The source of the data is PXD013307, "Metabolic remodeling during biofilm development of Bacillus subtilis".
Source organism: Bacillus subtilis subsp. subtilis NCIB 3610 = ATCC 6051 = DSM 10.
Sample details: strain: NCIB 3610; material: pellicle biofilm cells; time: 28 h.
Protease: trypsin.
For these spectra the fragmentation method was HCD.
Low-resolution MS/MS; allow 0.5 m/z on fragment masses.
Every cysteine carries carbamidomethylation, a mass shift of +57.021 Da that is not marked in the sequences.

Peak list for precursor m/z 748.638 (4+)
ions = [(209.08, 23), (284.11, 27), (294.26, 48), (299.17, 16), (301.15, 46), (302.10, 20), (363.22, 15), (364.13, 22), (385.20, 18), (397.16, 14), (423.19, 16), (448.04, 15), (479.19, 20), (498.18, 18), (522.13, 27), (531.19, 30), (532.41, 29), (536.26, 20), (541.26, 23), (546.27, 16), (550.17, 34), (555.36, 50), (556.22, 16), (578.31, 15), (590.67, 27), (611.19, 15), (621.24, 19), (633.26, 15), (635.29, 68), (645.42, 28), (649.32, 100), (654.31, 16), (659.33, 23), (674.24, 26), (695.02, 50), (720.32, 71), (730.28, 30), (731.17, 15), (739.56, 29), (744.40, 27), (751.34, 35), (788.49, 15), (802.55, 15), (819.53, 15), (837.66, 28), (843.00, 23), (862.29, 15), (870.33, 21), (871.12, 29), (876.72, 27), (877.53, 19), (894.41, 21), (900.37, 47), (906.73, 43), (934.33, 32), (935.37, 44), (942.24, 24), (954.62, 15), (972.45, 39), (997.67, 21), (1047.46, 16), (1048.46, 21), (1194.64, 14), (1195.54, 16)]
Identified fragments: {"294.26": "y2", "802.55": "y13²⁺", "906.73": "y15²⁺", "942.24": "y16²⁺", "674.24": "y17³⁺", "531.19": "b4", "364.13": "b6²⁺", "972.45": "b9", "555.36": "b10²⁺", "590.67": "b11²⁺", "659.33": "b12²⁺", "695.02": "b13²⁺", "751.34": "b14²⁺", "843.00": "b22³⁺", "611.19": "b5-NH3 or y5-H2O", "900.37": "b17²⁺ or b24³⁺", "744.40": "precursor-H2O⁴⁺"}
Peptide call: RFNIPVSGTHAHALVQAYRDEYTAFK, secure
Mods: none
Formula: C136H203N39O38
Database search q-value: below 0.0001
Protein's organism: Bacillus subtilis
Measured neutral mass: 2990.523 Da
Order not shown by the fragments: R1-I4, P5-V6, S7-T9, V15-Y22, T23-A24, F25-K26